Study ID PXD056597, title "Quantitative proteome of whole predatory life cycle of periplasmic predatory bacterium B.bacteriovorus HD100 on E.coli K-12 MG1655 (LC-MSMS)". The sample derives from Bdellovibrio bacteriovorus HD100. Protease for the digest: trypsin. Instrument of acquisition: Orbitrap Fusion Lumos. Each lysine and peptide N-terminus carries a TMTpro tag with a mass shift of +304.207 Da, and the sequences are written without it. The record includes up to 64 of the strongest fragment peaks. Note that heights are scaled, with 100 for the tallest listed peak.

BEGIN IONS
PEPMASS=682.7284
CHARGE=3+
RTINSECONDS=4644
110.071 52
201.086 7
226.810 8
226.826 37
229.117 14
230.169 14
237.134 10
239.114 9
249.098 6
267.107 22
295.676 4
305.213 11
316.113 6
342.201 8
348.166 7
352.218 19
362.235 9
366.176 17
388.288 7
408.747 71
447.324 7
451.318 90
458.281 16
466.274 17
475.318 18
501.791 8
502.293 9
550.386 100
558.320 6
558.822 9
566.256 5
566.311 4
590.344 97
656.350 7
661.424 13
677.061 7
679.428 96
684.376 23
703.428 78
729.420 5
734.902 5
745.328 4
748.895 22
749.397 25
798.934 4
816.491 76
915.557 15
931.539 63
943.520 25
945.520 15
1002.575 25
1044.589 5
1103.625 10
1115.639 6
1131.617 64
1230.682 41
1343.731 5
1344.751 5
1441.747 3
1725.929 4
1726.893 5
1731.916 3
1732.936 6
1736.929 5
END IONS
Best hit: GIDILDAEVHEVK
Estimated confidence: 0.99
Modified residues: only the fixed ones
Theoretical neutral mass: 2045.1654 Da
Error: -1.0 ppm
Intensity explained: 82%
Cleavages seen: 11 of 12
Organism: Bdellovibrio bacteriovorus
Observed mass: 2045.163 Da
Peaks accounted for:
imm(H) 110.071
int AE 201.086
int ID 229.117
int VH 237.134
int HE-CO 239.114
int HE-H2O 249.098
int HE 267.107
intact tag 305.213
int DAE 316.113
int IDI 342.201
int EVH-H2O 348.166
b1 362.235
int EVH 366.176
y4++ 408.747
a2 447.324
y1 451.318
y5++ 458.281
b2 475.318
y2 550.386
y7++ 558.320
b3 590.344
y3-H2O 661.424
y3 679.428
b10++ 684.376
b4 703.428
b11++ 748.895
b11++ isotope 749.397
y4 816.491
y5 915.557
b6 931.539
b7 1002.575
y6 1044.589
a8 1103.625
y7 1115.639
b8 1131.617
b9 1230.682